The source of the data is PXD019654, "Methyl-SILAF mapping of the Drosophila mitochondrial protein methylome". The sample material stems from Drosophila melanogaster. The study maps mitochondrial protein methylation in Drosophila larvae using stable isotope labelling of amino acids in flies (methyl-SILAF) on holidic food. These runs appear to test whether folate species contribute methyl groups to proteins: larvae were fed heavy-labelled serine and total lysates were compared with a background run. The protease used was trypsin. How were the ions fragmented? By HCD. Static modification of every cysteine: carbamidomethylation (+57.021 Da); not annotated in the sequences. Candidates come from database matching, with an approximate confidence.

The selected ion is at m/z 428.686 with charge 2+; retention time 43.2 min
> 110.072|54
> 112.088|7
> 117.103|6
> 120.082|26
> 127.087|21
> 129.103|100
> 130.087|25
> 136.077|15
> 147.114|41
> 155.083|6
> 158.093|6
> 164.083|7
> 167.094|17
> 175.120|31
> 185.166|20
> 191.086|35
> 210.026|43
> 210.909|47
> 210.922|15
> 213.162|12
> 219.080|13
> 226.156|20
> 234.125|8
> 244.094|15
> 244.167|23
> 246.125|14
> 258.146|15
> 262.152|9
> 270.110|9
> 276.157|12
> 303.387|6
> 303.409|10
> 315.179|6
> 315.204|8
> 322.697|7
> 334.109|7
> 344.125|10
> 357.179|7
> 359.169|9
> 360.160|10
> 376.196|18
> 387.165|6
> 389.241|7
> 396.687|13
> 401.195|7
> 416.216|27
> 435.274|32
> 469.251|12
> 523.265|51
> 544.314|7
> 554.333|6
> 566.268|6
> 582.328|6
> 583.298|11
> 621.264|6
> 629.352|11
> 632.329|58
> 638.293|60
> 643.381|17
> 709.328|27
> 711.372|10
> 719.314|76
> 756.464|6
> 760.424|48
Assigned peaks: 112.09 imm R-NH3, 120.08 imm F, 155.08 b2-CH4SO, 158.09 y1-NH3, 175.12 y1, 191.09 a2, 219.08 b2, 262.15 y2, 270.11 b3-CH4SO, 334.11 b3, 359.17 y3-NH3, 376.20 y3, 396.69 prec-CH4SO^2, 523.27 y4, 621.26 y5-NH3, 638.29 y5, 709.33 y6
Leading candidate: M[+15.9949]ADFNSR
Confidence in the match: 99%
Other contenders: none found
Matched intensity: 26% | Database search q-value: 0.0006